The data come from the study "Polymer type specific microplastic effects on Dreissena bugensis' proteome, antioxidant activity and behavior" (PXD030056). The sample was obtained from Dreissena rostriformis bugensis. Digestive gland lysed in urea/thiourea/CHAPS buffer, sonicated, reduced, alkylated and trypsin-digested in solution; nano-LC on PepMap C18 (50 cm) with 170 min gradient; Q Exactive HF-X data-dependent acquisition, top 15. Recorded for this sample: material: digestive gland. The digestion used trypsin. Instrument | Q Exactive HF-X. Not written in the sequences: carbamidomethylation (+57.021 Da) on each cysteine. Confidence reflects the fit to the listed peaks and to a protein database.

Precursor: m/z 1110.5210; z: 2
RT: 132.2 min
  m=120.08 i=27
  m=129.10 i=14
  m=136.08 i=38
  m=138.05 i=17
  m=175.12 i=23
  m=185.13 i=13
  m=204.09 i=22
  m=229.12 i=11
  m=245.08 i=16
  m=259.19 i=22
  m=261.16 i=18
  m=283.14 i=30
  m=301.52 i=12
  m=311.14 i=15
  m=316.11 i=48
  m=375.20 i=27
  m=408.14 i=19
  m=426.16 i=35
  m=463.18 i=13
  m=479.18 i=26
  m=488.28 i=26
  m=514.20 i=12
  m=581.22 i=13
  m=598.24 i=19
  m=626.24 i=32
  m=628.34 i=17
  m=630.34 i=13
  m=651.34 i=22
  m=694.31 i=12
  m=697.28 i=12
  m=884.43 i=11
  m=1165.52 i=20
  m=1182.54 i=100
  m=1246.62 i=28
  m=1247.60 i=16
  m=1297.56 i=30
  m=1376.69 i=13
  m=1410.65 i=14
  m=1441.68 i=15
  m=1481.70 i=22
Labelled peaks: {"y2": 261.16, "y3": 375.20, "y4": 488.28, "y5": 651.34, "y10": 1182.54, "y11": 1297.56, "y12": 1410.65, "y13": 1481.70, "b2": 311.14, "b3": 426.16, "b5": 626.24, "y1-H2O": 129.10, "y10-NH3": 1165.52, "a2": 283.14, "int(AI)": 185.13, "int(LD)": 229.12, "int(DE)": 245.08, "int(DEA)": 316.11, "int(YDE)": 408.14, "int(YDEA)": 479.18, "immonium F": 120.08, "immonium Y": 136.08}
Best candidate: FYDEAIALDPSDMTYLNNK 0.90
Chemical formula: C99H146N22O34S
Theoretical neutral mass: 2219.0093 Da
Error: +8.2 ppm
Matched intensity: 68%
Backbone bonds with an ion: 11 of 18
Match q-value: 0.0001
Observed mass: 2219.027 Da